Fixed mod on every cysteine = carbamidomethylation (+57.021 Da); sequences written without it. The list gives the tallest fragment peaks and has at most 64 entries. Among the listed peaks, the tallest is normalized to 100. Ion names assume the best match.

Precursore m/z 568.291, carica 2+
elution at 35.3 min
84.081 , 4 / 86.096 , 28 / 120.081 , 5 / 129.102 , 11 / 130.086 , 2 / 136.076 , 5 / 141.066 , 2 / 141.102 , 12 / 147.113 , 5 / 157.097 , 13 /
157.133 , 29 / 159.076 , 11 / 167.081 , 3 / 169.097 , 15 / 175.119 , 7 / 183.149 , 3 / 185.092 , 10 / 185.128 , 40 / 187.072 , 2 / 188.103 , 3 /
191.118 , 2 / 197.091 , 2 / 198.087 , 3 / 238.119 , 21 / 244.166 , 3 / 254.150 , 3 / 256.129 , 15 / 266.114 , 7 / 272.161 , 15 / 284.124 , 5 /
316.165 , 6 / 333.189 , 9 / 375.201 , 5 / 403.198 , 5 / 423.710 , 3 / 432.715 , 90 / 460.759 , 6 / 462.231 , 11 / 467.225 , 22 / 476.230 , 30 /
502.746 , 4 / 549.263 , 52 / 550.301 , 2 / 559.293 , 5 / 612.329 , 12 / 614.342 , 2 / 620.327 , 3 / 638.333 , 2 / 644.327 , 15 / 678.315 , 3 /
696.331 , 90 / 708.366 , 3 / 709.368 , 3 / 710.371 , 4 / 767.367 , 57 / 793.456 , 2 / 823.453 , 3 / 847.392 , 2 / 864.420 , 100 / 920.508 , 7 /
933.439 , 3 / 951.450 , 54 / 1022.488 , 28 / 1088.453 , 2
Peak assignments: 86.096 L/I immonium, 120.081 F immonium, 141.066 AS-H2O internal, 141.102 PA-CO internal, 157.097 SP-CO internal, 157.133 a2, 159.076 AS internal, 167.081 SP-H2O internal, 169.097 PA internal, 175.119 y1, 185.092 SP internal, 185.128 b2, 238.119 ASP-H2O internal, 244.166 a3, 254.150 b3-H2O, 256.129 ASP internal, 272.161 b3, 316.165 y3-NH3, 333.189 y3, 403.198 SPAF internal, 423.710 y8-H2O++, 432.715 y8++, 462.231 y4, 467.225 y9-H2O++, 476.230 y9++, 502.746 y10-H2O++, 549.263 y5, 678.315 y6-H2O, 696.331 y6, 767.367 y7, 847.392 y8-NH3, 864.420 y8, 933.439 y9-H2O, 951.450 y9, 1022.488 y10
Interpretation: IASPAFSEASR
Match confidence: confident, 99%
Modified residues: none
Backbone bonds with an ion: 9 of 10
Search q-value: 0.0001
Residues the ladder does not order: A9-S10

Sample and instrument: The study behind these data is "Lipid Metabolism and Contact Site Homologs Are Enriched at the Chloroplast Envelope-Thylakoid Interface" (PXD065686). The sample is from Lathyrus oleraceus. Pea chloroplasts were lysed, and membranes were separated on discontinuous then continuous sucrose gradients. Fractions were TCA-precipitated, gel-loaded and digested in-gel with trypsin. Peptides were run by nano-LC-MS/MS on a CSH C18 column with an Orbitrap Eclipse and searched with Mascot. Conditions of this sample: material: chloroplast membrane fraction; extract: sucrose gradient membrane fraction, in-gel tryptic digest. The enzyme used for digestion was trypsin. Measured on Orbitrap Eclipse.